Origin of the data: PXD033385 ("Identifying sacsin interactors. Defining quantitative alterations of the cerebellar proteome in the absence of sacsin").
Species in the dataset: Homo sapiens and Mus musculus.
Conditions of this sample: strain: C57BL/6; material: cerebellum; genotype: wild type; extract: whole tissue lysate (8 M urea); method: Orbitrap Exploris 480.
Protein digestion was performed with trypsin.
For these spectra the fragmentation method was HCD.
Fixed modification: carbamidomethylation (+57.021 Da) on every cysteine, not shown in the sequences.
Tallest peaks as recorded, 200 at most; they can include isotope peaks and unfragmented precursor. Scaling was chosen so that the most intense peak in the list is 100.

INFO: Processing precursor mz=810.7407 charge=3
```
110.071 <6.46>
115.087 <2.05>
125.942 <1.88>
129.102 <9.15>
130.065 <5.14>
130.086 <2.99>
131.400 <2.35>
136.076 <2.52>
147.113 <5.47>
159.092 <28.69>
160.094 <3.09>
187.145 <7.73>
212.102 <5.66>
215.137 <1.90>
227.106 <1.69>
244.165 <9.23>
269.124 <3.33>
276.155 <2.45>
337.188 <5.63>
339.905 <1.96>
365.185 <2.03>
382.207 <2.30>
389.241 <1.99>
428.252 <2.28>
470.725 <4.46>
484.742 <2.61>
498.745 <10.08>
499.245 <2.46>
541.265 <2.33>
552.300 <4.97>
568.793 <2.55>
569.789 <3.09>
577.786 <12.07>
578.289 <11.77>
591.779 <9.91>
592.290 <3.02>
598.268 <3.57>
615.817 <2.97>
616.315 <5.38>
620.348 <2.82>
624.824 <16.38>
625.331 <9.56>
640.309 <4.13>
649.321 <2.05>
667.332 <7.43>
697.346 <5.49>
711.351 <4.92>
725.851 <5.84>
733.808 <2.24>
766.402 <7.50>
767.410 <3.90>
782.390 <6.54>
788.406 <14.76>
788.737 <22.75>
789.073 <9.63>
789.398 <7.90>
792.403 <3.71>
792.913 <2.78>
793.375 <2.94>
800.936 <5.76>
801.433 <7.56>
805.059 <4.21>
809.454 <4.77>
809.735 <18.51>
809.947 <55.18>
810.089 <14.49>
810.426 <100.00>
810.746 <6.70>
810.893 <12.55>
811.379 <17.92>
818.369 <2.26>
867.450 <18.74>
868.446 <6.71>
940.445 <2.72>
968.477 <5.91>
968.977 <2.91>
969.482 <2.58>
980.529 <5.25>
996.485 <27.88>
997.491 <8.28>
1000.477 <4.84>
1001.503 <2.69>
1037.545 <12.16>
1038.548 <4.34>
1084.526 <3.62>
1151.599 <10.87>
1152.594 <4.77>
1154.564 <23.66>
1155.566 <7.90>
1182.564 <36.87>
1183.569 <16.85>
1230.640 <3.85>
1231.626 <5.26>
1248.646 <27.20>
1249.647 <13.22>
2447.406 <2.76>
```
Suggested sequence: TIHRETGSGGWPNGLTVDYLEK (0.99)
Modifications: none; Molecular formula: C107H164N30O35; Precursor error: +1.1 ppm; Observed mass: 2429.200 Da; Order taken from the database: T1-I2, H3-G10
Fragment assignments:
- 147.113: y1
- 276.155: y2
- 389.241: y3
- 552.300: y4
- 667.332: y5
- 766.402: y6
- 867.450: y7
- 980.529: y8
- 1037.545: y9
- 1151.599: y10
- 1248.646: y11
- 624.824: y11^2+
- 215.137: b2
- 996.485: b10
- 498.745: b10^2+
- 1182.564: b11
- 591.779: b11^2+
- 640.309: b12^2+
- 697.346: b13^2+
- 725.851: b14^2+
- 782.390: b15^2+
- 129.102: y1-18
- 130.086: y1-17
- 649.321: y5-18
- 1230.640: y11-18
- 1231.626: y11-17
- 615.817: y11-18^2+
- 616.315: y11-17^2+
- 187.145: a2
- 1154.564: a11
- 805.059: prec-17^3+
- 212.102: PN internal
- 269.124: PNG internal
- 382.207: PNGL internal
- 110.071: immonium H
- 136.076: immonium Y
- 159.092: immonium W
- 160.094: immonium W M+1
- 499.245: b10^2+ M+1
- 625.331: y11^2+ M+1
- 767.410: y6 M+1
- 868.446: y7 M+1
- 997.491: b10 M+1
- 1038.548: y9 M+1
- 1152.594: y10 M+1
- 1155.566: a11 M+1
- 1183.569: b11 M+1
- 1249.647: y11 M+1